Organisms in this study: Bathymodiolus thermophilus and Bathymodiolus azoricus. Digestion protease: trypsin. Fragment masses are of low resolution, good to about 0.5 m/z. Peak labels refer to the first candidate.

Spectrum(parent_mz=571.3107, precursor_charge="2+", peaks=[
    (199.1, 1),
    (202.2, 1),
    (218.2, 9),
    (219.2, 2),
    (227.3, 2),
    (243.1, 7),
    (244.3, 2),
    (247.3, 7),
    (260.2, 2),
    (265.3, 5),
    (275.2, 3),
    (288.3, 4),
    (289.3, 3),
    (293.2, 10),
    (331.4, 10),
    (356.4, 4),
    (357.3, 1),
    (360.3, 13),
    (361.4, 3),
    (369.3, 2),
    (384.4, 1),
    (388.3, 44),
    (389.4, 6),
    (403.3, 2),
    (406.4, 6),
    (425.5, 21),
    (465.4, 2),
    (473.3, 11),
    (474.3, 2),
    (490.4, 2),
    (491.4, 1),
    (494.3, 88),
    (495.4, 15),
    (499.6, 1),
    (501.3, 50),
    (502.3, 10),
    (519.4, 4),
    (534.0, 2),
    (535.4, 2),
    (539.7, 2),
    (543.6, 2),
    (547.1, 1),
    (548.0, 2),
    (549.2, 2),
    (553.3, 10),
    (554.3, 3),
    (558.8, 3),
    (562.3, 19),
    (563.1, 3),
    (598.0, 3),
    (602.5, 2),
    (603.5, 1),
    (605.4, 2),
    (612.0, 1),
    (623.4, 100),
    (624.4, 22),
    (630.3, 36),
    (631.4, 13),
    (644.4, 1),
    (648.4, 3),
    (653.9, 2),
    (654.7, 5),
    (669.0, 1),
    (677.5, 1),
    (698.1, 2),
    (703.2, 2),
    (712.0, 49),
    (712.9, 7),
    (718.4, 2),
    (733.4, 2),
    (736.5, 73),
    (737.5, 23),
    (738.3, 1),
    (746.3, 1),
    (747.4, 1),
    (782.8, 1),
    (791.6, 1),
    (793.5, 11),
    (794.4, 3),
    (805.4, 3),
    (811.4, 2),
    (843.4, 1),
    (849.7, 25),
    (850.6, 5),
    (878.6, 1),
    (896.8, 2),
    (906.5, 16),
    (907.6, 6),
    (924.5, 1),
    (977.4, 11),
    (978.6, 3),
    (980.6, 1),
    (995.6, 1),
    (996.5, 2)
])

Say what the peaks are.
y2 +AK	218.2
y3 +I	331.4
y4 +Y	494.3
y5 +E	623.4
y6 +L	736.5
y7 +I	849.7
y7^2	425.5
b2 +EY	293.2
b3 +I	406.4
b4 +L	519.4
b5 +E	648.4
b2-H2O	275.2
b3-H2O	388.3
b4-H2O	501.3
b5-H2O	630.3
b6-H2O	793.5
b7-H2O	906.5
a2	265.3
p-H2O^2	562.3
b3-H2O isotope	389.4
y4 isotope	495.4
b4-H2O isotope	502.3
y5 isotope	624.4
b5-H2O isotope	631.4
y6 isotope	737.5
b6-H2O isotope	794.4
y7 isotope	850.6

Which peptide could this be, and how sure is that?
EYILEYIAK - almost certain, 99%

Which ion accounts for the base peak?
The peak at m/z 623.4 is the ion y5, which here means the last 5 residues (EYIAK), charge 1+.

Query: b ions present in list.
b2, b3, b4 and b5.

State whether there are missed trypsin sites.
Missed sites: 0.

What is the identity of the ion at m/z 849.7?
The ion y7 gives the peak at m/z 849.7; it corresponds to the last 7 residues (ILEYIAK), charge 1+.